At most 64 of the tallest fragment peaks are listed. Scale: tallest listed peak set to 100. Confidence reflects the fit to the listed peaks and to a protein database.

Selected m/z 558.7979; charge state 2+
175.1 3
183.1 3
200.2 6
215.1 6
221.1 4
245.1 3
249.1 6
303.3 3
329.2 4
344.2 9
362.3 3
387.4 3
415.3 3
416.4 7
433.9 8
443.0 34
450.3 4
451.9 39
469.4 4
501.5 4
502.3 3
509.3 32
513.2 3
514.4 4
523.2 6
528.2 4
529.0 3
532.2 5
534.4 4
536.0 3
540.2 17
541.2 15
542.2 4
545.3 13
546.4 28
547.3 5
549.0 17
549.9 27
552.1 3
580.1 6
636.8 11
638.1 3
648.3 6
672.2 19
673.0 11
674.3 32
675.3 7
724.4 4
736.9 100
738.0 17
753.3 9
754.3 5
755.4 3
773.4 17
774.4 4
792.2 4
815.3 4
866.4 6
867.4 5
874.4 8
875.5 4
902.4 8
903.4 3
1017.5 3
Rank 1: VDEVEELKR (high, 99%)
Theoretical neutral mass: 1115.5823 Da
Matched intensity: 33%
Cleavages seen: 8 of 8
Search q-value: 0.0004
Interpreted peaks:
175.1 3 y1
183.1 3 ?
200.2 6 ?
215.1 6 b2
221.1 4 ?
245.1 3 ?
249.1 6 ?
303.3 3 y2
329.2 4 ?
344.2 9 b3
362.3 3 ?
387.4 3 ?
415.3 3 ?
416.4 7 y3
433.9 8 ?
443.0 34 ?
450.3 4 ?
451.9 39 y7++
469.4 4 ?
501.5 4 ?
502.3 3 ?
509.3 32 y8++
513.2 3 ?
514.4 4 ?
523.2 6 ?
528.2 4 ?
529.0 3 ?
532.2 5 ?
534.4 4 ?
536.0 3 ?
540.2 17 ?
541.2 15 ?
542.2 4 ?
545.3 13 y4
546.4 28 ?
547.3 5 ?
549.0 17 ?
549.9 27 prec-H2O++
552.1 3 ?
580.1 6 ?
636.8 11 ?
638.1 3 ?
648.3 6 ?
672.2 19 ?
673.0 11 ?
674.3 32 y5
675.3 7 y5 13C
724.4 4 ?
736.9 100 ?
738.0 17 ?
753.3 9 ?
754.3 5 ?
755.4 3 ?
773.4 17 y6
774.4 4 y6 13C
792.2 4 ?
815.3 4 ?
866.4 6 ?
867.4 5 ?
874.4 8 ?
875.5 4 ?
902.4 8 y7
903.4 3 y7 13C
1017.5 3 y8

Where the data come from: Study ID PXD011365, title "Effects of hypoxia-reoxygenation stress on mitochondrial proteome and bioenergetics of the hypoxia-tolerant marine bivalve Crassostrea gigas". Derived from Magallana gigas. Conditions of this sample: material: gill mitochondria; extract: phosphoprotein-enriched mitochondrial proteins. Proteolysis was carried out with trypsin. Ions fragmented via CID. Fragment tolerance: 0.5 m/z.